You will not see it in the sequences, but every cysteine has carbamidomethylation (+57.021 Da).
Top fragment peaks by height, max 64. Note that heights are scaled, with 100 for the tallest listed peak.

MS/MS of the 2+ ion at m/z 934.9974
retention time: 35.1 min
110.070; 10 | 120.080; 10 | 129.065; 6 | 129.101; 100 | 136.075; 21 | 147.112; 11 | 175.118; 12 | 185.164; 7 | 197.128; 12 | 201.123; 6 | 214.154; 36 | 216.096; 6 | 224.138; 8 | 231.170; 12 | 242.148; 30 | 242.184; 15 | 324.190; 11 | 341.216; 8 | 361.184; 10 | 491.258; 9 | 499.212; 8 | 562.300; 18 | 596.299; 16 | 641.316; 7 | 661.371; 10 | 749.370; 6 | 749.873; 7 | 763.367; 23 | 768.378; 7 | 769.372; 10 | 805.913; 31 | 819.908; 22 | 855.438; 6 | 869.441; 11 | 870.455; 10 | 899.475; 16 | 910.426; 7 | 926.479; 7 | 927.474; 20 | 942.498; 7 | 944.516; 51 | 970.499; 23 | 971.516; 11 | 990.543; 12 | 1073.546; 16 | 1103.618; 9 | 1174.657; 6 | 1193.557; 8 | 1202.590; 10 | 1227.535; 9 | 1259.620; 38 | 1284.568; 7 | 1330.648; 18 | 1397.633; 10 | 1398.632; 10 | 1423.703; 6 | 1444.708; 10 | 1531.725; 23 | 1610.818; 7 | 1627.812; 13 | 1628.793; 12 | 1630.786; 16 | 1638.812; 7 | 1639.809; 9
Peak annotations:
- 231.170: y2 +VL
- 899.475: y10
- 1423.703: y15
- 242.184: b2 +LK
- 970.499: b9
- 763.367: b16++
- 1638.812: b17 +L
- 819.908: b17++
- 869.441: b18++ +V
- 1610.818: a17
- 926.479: parent-NH3++
- 110.070: immonium H
- 120.080: immonium F
- 1639.809: b17 isotope
Leading candidate: LKGFATTNHPGATGDGLVL
Posterior probability: 85%
Modified residues: none | Chemical formula: C83H133N23O26 | Monoisotopic mass: 1867.9792 Da | Explained intensity: 19% | Bonds covered: 6 of 18 | Observed mass: 1867.980 Da | Peptide ends: one end was not made by the enzyme | Residues whose order the peaks leave open: L1-K2, G3-F4, A5-H9, P10-G16

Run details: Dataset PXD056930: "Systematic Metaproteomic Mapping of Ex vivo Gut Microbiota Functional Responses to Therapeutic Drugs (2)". Sample details: organism: human gut metagenome; material: feces (ex vivo cultured gut microbiota). The proteins were cleaved with trypsin. Peptides were fragmented with HCD and the spectra were recorded on Orbitrap Exploris 480.